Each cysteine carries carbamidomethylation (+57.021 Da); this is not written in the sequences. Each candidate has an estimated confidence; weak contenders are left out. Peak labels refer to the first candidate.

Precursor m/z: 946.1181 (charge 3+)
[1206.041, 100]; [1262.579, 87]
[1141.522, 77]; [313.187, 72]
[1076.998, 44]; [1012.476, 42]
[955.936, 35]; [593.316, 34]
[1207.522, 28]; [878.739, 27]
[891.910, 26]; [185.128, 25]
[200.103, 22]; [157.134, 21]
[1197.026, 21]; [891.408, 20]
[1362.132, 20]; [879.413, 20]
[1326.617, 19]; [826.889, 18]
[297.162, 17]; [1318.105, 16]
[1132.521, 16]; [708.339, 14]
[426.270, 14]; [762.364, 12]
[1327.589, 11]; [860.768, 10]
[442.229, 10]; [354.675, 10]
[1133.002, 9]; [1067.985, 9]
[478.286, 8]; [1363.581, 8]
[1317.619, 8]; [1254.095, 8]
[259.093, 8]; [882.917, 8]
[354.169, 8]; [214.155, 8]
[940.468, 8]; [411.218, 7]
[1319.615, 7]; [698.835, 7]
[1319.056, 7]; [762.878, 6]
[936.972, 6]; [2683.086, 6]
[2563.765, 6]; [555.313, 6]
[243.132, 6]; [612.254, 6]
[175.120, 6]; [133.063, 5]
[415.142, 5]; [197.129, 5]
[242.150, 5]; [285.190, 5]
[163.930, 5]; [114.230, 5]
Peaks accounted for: 157.134: a2, 175.120: y1, 185.128: b2, 200.103: internal AQ, 214.155: internal QL-CO, 242.150: internal QL, 243.132: internal LE, 259.093: internal EE, 285.190: a3, 297.162: y4 2+, 313.187: b3, 354.675: y5 2+, 411.218: y6 2+, 426.270: b4, 442.229: internal AQLE, 478.286: y3, 555.313: b5, 593.316: y4, 708.339: y5, 762.364: y12 2+, 826.889: y13 2+, 891.408: y14 2+, 891.910: y14 2+ 13C, 955.936: y15 2+, 1012.476: y16 2+, 1067.985: y17-H2O 2+, 1076.998: y17 2+, 1132.521: y18-H2O 2+, 1133.002: y18-NH3 2+, 1141.522: y18 2+, 1197.026: y19-H2O 2+, 1206.041: y19 2+, 1262.579: y20 2+, 1317.619: y21-H2O 2+, 1318.105: y21-NH3 2+, 1326.617: y21 2+, 1362.132: y22 2+
Best match: IAQLEEELEEEQSNMELLN(+0.98)DRFR
Assignment confidence: 99%
Mods: deamidation on N19
Calculated monoisotopic mass: 2835.3233 Da
Share of listed intensity explained: 81%
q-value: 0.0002
From protein: Myosin-10 (MYH10, P35580)
Protein positions: 1738-1760
Protein's organism: Homo sapiens
Stretches of unproven order: Q12-L17, R21-F22

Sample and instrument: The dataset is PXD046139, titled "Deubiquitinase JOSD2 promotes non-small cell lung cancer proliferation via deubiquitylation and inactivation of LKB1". The sample comes from Homo sapiens. Conditions of this sample: material: cell lysate affinity pull-down. Proteins were proteolysed with trypsin. The fragmentation method was HCD, and the measurements were made on Q Exactive Plus.